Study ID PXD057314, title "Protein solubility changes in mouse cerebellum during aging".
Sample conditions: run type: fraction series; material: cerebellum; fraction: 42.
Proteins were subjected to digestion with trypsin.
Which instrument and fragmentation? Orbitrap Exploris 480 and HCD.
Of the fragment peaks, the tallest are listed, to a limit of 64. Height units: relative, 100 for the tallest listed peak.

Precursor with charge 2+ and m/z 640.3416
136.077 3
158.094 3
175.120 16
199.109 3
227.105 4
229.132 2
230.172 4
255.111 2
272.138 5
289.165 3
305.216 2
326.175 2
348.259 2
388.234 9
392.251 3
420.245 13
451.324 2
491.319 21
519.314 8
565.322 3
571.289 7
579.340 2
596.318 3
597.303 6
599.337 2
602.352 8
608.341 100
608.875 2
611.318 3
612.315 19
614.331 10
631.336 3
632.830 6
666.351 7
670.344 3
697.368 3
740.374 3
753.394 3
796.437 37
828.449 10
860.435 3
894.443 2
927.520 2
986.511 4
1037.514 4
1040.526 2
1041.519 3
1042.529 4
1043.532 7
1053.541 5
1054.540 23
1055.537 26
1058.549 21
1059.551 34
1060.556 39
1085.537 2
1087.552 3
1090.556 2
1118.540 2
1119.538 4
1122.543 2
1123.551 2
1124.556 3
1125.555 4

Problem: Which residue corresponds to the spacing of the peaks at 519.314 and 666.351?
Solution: Gap of 147.037 observed, consistent with residue mass 147.035 for methionine (M) with oxidation.

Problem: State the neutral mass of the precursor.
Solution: 1278.669 Da; that is (m/z − 1.00728) times 2.

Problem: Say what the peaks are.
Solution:
| m/z | ion |
|---|---|
| 175.12 | y(1) |
| 289.17 | y(2) |
| 388.23 | y(3) |
| 614.33 | y(5) |
| 860.44 | y(7) |
| 420.25 | b(1) |
| 519.31 | b(2) |
| 666.35 | b(3) |
| 158.09 | y(1)-NH3 |
| 272.14 | y(2)-NH3 |
| 596.32 | y(5)-H2O |
| 597.30 | y(5)-NH3 |
| 697.37 | y(6)-CH4SO |
| 796.44 | y(7)-CH4SO |
| 602.35 | b(3)-CH4SO |
| 828.45 | b(5)-CH4SO |
| 927.52 | b(6)-CH4SO |
| 1087.55 | b(7)-H2O |
| 392.25 | a(1) |
| 491.32 | a(2) |
| 608.34 | parent-CH4SO 2+ |
| 631.34 | parent-H2O 2+ |
| 326.18 | internal-PEV |
| 305.22 | tag ion |

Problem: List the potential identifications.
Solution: [TMTpro]-DVM[Oxidation]PEVNR
ID confidence: secure, 99%

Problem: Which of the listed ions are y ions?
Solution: y1, y2, y3, y5 and y7.

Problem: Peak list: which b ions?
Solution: b1, b2 and b3.

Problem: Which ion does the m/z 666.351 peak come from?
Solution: The peak at m/z 666.351 belongs to b(3), i.e. the first 3 residues (DVM), charge 1+.